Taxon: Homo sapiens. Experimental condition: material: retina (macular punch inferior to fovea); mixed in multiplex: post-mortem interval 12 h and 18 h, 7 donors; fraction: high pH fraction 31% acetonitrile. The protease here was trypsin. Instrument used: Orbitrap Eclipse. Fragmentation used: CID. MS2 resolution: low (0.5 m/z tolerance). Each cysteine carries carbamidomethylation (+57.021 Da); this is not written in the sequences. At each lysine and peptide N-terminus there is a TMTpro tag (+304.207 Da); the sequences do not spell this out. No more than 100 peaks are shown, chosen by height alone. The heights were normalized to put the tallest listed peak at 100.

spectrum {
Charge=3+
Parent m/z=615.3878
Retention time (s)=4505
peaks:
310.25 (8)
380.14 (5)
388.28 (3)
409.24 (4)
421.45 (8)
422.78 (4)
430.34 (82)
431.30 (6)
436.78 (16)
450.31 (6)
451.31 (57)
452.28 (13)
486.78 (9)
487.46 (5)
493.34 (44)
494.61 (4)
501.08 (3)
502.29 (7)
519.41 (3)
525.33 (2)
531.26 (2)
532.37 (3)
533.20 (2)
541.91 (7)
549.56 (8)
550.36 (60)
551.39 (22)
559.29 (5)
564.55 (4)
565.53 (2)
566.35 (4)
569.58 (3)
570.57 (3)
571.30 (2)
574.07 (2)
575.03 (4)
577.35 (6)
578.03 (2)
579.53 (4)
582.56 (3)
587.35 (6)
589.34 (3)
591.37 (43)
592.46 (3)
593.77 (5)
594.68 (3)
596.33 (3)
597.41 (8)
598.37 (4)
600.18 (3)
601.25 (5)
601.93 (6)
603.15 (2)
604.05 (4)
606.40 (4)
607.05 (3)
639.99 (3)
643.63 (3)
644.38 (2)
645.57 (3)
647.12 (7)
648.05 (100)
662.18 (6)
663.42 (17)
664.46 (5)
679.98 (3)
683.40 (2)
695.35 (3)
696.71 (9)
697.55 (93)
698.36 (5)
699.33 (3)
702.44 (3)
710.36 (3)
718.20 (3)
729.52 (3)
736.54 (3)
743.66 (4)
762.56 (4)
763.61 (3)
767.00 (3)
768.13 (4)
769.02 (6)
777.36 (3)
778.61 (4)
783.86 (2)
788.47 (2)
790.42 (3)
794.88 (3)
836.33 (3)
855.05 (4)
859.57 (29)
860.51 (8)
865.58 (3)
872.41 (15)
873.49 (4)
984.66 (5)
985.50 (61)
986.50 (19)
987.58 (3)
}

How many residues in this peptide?
Its length is 11 residues.

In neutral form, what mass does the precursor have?
1843.142 Da, from (m/z − 1.00728) × 3.

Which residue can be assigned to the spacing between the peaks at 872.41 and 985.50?
The difference is 113.09, which corresponds to leucine or isoleucine (L/I), residue mass 113.08.

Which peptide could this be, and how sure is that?
NQDPILPVLVK 99%

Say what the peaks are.
| m/z | ion |
|---|---|
| 430.34 | y5++ |
| 436.78 | b5++ |
| 451.31 | y1 |
| 452.28 | y1 isotope |
| 486.78 | y6++ |
| 493.34 | b6++ |
| 550.36 | y2 |
| 551.39 | y2 isotope |
| 591.37 | b8++ |
| 648.05 | b9++ |
| 663.42 | y3 |
| 664.46 | y3 isotope |
| 697.55 | b10++ |
| 762.56 | y4 |
| 859.57 | y5 |
| 860.51 | y5 isotope |
| 872.41 | b5 |
| 873.49 | b5 isotope |
| 985.50 | b6 |
| 986.50 | b6 isotope |

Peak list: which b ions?
b5, b6, b8, b9 and b10.

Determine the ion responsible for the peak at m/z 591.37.
The peak at m/z 591.37 is b8++: the first 8 residues (NQDPILPV), charge 2+.